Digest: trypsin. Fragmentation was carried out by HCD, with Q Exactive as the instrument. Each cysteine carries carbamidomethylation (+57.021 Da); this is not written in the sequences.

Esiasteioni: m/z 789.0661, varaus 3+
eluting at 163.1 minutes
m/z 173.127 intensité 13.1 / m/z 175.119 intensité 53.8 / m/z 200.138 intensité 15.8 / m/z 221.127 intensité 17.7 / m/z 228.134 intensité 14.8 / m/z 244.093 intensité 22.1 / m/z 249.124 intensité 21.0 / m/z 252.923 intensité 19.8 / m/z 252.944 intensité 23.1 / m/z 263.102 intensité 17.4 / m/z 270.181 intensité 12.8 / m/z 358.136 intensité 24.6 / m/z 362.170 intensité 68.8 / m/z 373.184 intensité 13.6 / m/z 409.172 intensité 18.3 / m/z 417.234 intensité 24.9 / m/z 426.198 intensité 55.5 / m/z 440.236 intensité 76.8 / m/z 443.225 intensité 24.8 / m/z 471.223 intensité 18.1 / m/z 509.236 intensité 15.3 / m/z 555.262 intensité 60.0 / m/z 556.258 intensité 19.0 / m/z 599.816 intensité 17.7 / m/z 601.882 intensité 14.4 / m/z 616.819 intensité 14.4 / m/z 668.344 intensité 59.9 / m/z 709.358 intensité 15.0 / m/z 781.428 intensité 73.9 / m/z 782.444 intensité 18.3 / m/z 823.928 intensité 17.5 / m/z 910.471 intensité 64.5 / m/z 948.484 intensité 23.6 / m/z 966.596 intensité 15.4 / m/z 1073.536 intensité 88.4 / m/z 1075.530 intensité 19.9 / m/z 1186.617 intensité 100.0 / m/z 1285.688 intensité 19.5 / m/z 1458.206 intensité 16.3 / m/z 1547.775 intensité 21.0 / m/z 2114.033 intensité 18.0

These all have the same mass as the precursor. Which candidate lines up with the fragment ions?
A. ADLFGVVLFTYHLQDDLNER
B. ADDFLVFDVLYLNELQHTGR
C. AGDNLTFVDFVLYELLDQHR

Which one? C, AGDNLTFVDFVLYELLDQHR. Matched ions (b and y): 1 for A, 1 for B and 14 for C.

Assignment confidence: firm, 99%
Annotated peaks:
y1 175.119
y3 440.236
y4 555.262
y5 668.344
y6 781.428
y7 910.471
y8 1073.536
y9 1186.617
y10 1285.688
y12 1547.775
y13 2+ 823.928
b3 244.093
b4 358.136
b5 471.223
a5 443.225
int(NL-CO) 200.138
int(TF-CO) 221.127
int(NL) 228.134
int(TF) 249.124
int(DF) 263.102
int(FVD) 362.170
int(FVDF) 509.236